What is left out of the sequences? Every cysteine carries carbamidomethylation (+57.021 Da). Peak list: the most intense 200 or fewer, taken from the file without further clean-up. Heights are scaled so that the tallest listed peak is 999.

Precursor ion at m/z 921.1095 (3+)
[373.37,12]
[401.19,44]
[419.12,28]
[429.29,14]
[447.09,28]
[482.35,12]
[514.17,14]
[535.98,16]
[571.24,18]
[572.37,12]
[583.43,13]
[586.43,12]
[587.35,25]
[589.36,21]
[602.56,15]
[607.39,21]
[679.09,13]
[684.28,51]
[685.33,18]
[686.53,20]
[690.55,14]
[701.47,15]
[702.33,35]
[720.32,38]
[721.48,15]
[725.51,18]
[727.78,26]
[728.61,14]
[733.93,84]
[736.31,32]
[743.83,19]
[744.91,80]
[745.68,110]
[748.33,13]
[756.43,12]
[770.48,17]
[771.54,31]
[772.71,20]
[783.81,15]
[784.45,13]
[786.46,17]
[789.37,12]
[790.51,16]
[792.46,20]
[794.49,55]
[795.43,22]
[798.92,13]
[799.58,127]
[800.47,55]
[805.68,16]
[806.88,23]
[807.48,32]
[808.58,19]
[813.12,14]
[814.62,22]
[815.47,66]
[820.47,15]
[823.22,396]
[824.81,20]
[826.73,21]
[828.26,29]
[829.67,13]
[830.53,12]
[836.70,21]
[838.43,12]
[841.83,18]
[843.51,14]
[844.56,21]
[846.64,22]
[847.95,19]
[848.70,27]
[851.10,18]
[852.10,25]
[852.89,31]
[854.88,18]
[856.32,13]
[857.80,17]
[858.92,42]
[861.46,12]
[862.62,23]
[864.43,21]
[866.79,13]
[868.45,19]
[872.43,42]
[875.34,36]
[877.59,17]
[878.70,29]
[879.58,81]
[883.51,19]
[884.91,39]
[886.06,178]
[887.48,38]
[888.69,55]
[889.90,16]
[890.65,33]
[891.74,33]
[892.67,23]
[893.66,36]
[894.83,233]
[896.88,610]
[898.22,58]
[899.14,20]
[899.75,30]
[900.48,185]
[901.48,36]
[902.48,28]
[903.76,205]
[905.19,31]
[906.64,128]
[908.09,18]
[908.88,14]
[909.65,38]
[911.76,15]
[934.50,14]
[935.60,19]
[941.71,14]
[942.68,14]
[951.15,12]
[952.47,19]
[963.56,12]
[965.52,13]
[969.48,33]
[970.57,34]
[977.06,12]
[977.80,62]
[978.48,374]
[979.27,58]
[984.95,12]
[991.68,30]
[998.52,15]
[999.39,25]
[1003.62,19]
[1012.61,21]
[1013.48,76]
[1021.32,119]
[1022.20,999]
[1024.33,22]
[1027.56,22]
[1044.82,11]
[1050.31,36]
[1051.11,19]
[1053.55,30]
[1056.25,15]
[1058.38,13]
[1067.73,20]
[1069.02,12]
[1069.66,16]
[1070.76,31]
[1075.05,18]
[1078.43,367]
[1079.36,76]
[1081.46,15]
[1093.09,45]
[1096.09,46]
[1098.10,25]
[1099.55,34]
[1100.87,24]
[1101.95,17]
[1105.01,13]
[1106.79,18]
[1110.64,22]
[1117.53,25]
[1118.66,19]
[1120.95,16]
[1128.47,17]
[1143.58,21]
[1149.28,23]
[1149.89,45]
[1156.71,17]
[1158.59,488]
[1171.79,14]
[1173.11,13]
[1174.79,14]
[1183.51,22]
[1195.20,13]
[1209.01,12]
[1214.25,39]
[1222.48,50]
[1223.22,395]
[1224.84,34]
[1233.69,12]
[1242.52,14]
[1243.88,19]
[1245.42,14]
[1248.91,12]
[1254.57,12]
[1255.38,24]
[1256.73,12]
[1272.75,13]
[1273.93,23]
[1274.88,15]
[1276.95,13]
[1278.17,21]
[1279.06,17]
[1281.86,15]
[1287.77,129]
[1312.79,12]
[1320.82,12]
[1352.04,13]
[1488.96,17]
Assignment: IWSTVPTDEEDEMEEATNRPRKK
P(correct): 90%
Alternatives: none in contention
Molecular formula: C116H185N33O43S | Monoisotopic mass: 2760.3025 Da | Explained intensity: 14% | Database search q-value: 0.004 | Protein match: Ribosome biogenesis protein WDR12 (Wdr12, Q9JJA4) | Residues: 215-237 | Protein's organism: Mus musculus
Ion assignments: 587.35 b5, 744.91 y12++, 823.22 b14-H2O++, 900.48 b8, 901.48 b8 iso1, 970.57 y8, 1099.55 y9, 1158.59 b10

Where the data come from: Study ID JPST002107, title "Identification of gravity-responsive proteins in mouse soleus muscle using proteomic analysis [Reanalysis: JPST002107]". The sample was prepared from Mus musculus. Protease for the digest: trypsin. Tandem mass spectra were obtained on LTQ Orbitrap Elite by means of CID fragmentation. Expect fragment mass errors of up to 0.5 m/z.